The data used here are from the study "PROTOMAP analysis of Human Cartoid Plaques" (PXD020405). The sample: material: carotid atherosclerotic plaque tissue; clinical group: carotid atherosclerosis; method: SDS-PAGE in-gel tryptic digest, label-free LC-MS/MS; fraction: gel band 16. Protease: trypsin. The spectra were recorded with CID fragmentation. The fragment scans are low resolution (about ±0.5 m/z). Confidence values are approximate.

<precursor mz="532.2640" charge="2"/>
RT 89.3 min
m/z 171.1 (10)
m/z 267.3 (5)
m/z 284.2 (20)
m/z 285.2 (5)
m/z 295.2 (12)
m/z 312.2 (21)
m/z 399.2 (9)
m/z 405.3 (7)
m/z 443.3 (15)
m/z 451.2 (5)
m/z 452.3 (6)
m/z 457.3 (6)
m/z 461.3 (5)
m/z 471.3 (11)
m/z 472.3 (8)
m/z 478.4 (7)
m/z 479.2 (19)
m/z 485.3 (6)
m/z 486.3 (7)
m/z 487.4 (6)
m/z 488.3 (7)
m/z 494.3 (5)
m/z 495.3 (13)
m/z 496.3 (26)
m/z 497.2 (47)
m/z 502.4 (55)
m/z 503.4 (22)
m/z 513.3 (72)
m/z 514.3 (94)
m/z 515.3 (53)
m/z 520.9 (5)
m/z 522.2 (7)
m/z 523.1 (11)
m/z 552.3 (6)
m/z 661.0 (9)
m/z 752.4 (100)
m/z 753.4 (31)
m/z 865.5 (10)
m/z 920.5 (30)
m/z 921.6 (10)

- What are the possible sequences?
  VVLSM[Oxidation]DNNR
Conf.: 0.95
Next best: none

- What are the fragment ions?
  752.4 -> y(6); 865.5 -> y(7); 312.2 -> b(3); 399.2 -> b(4); 295.2 -> b(3)-NH3; 171.1 -> a(2); 284.2 -> a(3); 523.1 -> precursor-H2O++; 753.4 -> y(6) 13C

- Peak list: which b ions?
  b3 and b4.